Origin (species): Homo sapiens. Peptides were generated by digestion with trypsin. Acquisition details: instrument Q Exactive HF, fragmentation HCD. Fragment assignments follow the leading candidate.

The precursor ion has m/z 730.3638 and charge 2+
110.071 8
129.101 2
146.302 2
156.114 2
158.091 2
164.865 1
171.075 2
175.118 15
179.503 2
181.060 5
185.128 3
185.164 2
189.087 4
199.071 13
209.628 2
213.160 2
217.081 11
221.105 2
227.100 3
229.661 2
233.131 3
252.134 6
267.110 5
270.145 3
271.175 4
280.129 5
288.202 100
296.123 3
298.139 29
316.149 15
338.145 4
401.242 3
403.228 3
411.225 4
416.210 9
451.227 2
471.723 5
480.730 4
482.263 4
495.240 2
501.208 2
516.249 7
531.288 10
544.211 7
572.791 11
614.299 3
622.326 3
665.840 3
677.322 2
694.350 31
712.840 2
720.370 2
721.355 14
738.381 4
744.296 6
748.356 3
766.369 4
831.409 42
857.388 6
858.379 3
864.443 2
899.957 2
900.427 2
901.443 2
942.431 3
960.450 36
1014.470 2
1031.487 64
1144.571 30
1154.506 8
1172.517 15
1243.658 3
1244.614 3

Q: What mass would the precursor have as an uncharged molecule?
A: From (m/z − 1.00728) × 2 we get 1458.713 Da.

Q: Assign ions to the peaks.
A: imm. H 110.071, y1-NH3 158.091, y1 175.118, internal LA 185.128, internal VL-CO 185.164, a2 189.087, b2-H2O 199.071, internal VL 213.160, b2 217.081, internal EH 267.110, y2-NH3 271.175, y2 288.202, b3-H2O 298.139, b3 316.149, internal AEH 338.145, y3 403.228, b4-H2O 411.225, y6 2+ 416.210, internal LAEH 451.227, y7-H2O 2+ 471.723, y7 2+ 480.730, b5-H2O 482.263, internal AEHY 501.208, y8 2+ 516.249, y4 531.288, internal HYQD 544.211, y9 2+ 572.791, y10 2+ 622.326, y11 2+ 665.840, y5-NH3 677.322, y5 694.350, p-H2O 2+ 721.355, a7 738.381, b7-H2O 748.356, b7 766.369, y6 831.409, y7-H2O 942.431, y7 960.450, y8-NH3 1014.470, y8 1031.487, y9 1144.571, b10-H2O 1154.506, b10 1172.517

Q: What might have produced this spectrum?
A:
1. ESVLAEHYQDLR (confident)

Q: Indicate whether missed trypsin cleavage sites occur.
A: Missed sites: 0.

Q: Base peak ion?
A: The peak at m/z 288.202 is y2: the last 2 residues (LR), charge 1+.

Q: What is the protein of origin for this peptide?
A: Nucleoside diphosphate kinase, mitochondrial (NME4, O00746), residues 78 to 89.